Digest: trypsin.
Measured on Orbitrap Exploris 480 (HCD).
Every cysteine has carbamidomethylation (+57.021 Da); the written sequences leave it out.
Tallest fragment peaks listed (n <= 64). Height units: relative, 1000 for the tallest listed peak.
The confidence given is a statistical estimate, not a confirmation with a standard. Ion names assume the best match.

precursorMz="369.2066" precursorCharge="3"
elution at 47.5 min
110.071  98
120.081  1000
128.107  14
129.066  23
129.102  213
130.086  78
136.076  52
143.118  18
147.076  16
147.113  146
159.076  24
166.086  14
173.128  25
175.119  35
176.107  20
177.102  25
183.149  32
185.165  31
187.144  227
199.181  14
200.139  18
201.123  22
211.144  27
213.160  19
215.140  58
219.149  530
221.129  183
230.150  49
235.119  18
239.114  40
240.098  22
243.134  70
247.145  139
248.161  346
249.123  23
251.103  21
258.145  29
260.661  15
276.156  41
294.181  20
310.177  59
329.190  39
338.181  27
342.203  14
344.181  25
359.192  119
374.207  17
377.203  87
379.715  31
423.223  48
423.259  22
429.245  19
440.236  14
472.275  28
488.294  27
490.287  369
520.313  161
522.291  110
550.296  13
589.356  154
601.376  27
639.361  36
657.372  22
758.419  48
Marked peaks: 147.113 y1 +K, 310.177 y2 +Y, 423.259 y3 +L, 520.313 y4 +P, 260.661 y4^2, 657.372 y5 +H, 329.190 y5^2, 758.419 y6 +T, 379.715 y6^2, 429.245 y7^2 +V, 249.123 b2 +TF, 129.102 y1-18, 130.086 y1-17, 147.076 y2-17^2, 221.129 a2, 338.181 internal VTH, 374.207 internal PLY, 110.071 imm H, 120.081 imm F, 136.076 imm Y
Call: TFVTHPLYK, probability 99%
Mods: none | Molecular formula: C54H80N12O13 | Error: +1.1 ppm | Intensity explained: 43% | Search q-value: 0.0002 | Neutral mass: 1104.598 Da | Specificity: one end was not made by the enzyme | Order taken from the database: T1-F2